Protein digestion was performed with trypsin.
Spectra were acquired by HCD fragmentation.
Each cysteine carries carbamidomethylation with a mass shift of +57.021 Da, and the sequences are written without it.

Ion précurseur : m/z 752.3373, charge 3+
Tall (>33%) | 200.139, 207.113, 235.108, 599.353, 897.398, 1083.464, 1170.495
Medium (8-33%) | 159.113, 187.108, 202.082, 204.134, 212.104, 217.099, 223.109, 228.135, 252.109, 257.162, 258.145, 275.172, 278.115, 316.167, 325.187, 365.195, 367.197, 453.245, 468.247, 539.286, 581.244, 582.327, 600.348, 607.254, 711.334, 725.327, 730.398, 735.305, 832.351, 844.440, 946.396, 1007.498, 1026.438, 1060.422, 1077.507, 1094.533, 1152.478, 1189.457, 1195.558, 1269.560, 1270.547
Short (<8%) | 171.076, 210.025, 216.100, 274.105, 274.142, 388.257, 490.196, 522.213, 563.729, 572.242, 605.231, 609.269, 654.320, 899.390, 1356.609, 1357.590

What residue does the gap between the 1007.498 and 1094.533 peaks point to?
The gap is 87.035, which matches serine (S), residue mass 87.032.

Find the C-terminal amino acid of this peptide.
K (lysine).

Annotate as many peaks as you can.
275.17 = y2; 388.26 = y3; 599.35 = y5; 730.40 = y6; 844.44 = y7; 1007.50 = y8; 1094.53 = y9; 228.14 = b2; 832.35 = b7; 946.40 = b8; 1060.42 = b9; 581.24 = b10²⁺; 257.16 = y2-H2O; 258.15 = y2-NH3; 582.33 = y5-NH3; 1077.51 = y9-NH3; 453.25 = b4-H2O; 522.21 = b9-NH3²⁺; 572.24 = b10-H2O²⁺; 200.14 = a2; 325.19 = internal-PNI; 490.20 = internal-KDDM

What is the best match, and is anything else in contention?
NIKDDMDNNTSYNMPNIQK - 0.90
Another precursor seems to contribute: FSVSGEGEGDATYGK, charge 2, m/z 752.34; its peaks: 204.13 = y2; 235.11 = b2; 367.20 = y3; 468.25 = y4; 539.29 = y5; 711.33 = y7; 897.40 = y9; 1026.44 = y10; 1083.46 = y11; 1170.50 = y12; 1269.56 = y13